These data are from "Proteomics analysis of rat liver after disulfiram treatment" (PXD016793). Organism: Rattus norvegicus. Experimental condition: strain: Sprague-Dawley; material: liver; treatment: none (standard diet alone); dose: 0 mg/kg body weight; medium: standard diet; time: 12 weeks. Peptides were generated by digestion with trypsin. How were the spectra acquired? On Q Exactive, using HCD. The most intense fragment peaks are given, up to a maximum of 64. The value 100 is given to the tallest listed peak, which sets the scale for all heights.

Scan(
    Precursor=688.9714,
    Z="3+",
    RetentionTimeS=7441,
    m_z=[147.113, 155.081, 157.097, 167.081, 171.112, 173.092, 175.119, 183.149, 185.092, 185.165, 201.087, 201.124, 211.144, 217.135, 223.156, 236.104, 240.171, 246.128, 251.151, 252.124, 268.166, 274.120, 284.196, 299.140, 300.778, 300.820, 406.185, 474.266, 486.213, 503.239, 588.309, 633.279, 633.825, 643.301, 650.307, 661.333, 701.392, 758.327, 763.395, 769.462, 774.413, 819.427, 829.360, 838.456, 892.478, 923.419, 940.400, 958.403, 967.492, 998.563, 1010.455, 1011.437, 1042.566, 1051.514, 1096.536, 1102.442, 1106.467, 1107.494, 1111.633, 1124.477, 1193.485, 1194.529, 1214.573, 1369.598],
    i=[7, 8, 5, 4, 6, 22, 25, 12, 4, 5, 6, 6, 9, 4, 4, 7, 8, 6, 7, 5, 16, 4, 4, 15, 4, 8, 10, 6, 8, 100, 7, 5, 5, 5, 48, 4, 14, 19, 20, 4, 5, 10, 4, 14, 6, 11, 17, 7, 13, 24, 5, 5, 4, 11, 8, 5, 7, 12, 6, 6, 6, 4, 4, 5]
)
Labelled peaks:
175.119 y1
406.185 y3
503.239 y4
252.124 y4^2
650.307 y5
763.395 y6
923.419 y7
1010.455 y8
1107.494 y9
1369.598 y11
201.087 b2
958.403 b8
486.213 y4-17
633.279 y5-17
940.400 b8-18
1124.477 b10-18
173.092 a2
157.097 int. PS-28
167.081 int. PS-18
185.092 int. PS
246.128 int. C(cam)L-28
274.120 int. C(cam)L
643.301 int. PFNHF
758.327 int. PFNHFD
What it could be:
1) EAPFNHFDPSC(cam)LFPAC(cam)R - 99%
Mods: carbamidomethylation on C11 and carbamidomethylation on C16
Molecular formula: C92H129N25O26S2
Calculated monoisotopic mass: 2063.8982 Da
Mass error: -2.8 ppm
Intensity explained: 54%
Protein's organism: Rattus norvegicus
Precursor neutral mass: 2063.892 Da